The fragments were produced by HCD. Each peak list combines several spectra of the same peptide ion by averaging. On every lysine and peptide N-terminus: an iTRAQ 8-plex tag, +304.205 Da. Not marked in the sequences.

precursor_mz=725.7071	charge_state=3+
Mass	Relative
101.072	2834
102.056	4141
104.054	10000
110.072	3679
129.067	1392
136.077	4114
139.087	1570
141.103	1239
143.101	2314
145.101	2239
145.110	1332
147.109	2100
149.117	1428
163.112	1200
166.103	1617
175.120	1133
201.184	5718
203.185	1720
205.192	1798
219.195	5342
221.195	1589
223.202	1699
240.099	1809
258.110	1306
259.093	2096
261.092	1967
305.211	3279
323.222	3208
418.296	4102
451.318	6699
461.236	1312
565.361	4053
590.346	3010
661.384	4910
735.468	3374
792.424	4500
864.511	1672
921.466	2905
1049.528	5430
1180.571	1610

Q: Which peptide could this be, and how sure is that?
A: IGDAMEQMMEGLNK (confident, 99%)

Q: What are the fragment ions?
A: immonium Q at 101.072, immonium E at 102.056, immonium M at 104.054, internal EQ-18 at 240.099, internal EQ at 258.110, internal ME at 261.092, whole tag at 305.211, b1 at 418.296, y1 at 451.318, y2 at 565.361, b3 at 590.346, b4 at 661.384, y4 at 735.468, b5 at 792.424, y5 at 864.511, b6 at 921.466, b7 at 1049.528, b8 at 1180.571

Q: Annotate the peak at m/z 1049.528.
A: At m/z 1049.528: b7, corresponding to the first 7 residues (IGDAMEQ), charge 1+.

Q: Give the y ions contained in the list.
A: y1, y2, y4 and y5.

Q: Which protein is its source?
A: Putative inorganic phosphate export protein YjbB (yjbB, P0AF43), residues 342 to 355.